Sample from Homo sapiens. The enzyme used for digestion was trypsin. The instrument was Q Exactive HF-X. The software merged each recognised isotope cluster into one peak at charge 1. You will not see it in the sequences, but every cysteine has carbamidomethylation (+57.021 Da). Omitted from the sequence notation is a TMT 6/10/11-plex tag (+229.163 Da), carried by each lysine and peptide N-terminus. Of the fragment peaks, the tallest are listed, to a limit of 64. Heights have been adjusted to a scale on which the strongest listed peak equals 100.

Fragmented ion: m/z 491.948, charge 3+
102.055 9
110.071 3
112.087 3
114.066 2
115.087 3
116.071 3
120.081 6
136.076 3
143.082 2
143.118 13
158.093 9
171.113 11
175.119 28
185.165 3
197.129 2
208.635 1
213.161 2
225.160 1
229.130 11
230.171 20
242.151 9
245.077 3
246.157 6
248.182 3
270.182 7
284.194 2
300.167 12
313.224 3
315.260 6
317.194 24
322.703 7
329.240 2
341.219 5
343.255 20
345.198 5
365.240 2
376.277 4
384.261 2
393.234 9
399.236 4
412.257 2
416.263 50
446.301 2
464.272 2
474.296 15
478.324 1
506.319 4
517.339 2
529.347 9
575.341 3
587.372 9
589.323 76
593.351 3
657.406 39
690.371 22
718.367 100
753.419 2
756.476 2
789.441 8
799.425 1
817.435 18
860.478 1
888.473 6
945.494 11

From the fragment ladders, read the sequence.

A neutral mass of 1472.822 Da follows from the precursor at m/z 491.948 with charge 3+.

y fragments, read from the C-terminus, starting with one water and one proton (19.018):
y1 175.119: +156.101 = R
y2 246.157: +71.038 = A
y3 317.194: +71.037 = A
y4 416.263: +99.069 = V
y5 529.347: +113.084 = L/I
y(n) 657.406: +128.059 = a gap (could be Q, or A + G, in either order)
y(n) 756.476: +99.070 = V
From: last y ion; to: whole peptide (MH+); difference: 717.35 = a gap (residues unknown)

b series read N-terminus first; origin at a proton (1.007):
b1 343.255: +342.248 = L/I with the terminal +229.16
b2 474.296: +131.041 = M
b3 589.323: +115.027 = D
b4 718.367: +129.044 = E
b5 817.435: +99.068 = V
b6 888.473: +71.038 = A
b7 945.494: +57.021 = G

The matched peptide reads LMDEVAGIVAAR and has a calculated mass of 1472.822 Da. These steps cannot tell L from I.

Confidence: high, 99%
Assigned peaks: 102.055: immonium E, 112.087: immonium R-NH3, 115.087: internal-AA-CO, 143.082: internal-AA, 143.118: internal-VA-CO, 158.093: y1-NH3, 171.113: internal-VA, 175.119: y1, 185.165: internal-IV-CO, 208.635: y4++, 213.161: internal-IV, 229.130: y2-NH3, 230.171: cleaved tag, 242.151: internal-AGI, 245.077: internal-DE, 246.157: y2, 270.182: internal-GIV, 300.167: y3-NH3, 315.260: a1, 317.194: y3, 341.219: internal-VAGI, 343.255: b1, 399.236: y4-NH3, 416.263: y4, 446.301: a2, 474.296: b2, 529.347: y5, 589.323: b3, 657.406: y7, 690.371: a4, 718.367: b4, 756.476: y8, 789.441: a5, 799.425: b5-H2O, 817.435: b5, 860.478: a6, 888.473: b6, 945.494: b7